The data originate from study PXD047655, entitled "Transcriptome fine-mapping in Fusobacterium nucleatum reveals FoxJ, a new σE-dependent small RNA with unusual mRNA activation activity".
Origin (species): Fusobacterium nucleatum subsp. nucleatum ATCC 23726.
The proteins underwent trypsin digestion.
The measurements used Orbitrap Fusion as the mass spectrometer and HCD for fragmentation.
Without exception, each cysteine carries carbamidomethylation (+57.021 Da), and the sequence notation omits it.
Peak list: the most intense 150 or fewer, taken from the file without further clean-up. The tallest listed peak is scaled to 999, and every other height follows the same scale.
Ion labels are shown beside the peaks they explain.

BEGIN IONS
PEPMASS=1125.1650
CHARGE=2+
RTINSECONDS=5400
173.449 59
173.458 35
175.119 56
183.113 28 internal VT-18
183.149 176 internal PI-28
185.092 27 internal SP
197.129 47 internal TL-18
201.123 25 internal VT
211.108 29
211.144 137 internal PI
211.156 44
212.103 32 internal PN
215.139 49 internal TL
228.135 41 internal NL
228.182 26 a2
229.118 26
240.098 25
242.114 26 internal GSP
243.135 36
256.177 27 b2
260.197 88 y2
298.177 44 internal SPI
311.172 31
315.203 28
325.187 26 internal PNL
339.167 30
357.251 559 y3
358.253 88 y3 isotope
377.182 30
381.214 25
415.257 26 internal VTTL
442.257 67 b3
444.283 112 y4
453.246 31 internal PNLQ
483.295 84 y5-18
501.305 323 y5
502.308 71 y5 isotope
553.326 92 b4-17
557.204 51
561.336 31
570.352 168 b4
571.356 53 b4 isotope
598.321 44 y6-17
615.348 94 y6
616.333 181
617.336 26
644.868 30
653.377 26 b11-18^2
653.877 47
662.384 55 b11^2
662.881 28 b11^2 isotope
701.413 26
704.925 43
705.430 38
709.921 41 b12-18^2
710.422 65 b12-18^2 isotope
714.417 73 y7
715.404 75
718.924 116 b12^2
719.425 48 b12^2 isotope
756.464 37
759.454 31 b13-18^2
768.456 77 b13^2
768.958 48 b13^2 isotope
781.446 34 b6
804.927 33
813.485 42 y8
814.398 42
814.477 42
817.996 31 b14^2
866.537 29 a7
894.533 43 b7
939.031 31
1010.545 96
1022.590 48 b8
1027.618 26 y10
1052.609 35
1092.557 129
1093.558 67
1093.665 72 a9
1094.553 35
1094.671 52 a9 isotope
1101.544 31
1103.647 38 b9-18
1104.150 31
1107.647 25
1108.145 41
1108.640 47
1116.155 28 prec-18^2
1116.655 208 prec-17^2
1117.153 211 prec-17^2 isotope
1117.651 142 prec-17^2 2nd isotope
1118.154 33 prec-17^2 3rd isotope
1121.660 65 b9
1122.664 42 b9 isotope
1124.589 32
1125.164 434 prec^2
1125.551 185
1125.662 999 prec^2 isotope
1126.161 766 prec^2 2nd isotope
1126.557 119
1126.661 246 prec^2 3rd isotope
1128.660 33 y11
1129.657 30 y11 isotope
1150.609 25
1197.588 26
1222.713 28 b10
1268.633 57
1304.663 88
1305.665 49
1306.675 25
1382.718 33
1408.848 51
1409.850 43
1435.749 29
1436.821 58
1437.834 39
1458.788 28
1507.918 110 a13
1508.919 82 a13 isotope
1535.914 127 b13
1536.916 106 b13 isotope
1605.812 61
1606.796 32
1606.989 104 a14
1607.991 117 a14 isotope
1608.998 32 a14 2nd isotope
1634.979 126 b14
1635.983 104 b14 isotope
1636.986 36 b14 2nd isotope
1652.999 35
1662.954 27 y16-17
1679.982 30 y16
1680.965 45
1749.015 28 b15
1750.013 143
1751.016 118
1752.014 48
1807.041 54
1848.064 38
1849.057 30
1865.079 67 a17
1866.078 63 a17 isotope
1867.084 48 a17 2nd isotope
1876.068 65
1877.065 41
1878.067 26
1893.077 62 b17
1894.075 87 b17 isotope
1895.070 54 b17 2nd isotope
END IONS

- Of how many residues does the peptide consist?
  Residue count: 20.

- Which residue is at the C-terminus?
  Lysine [K].

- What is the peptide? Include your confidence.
  - RVWKPNLQVTTLVVNGSPIK [99%]

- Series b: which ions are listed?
  b2, b3, b4, b6, b7, b8, b9, b10, b11, b12, b13, b14, b15 and b17.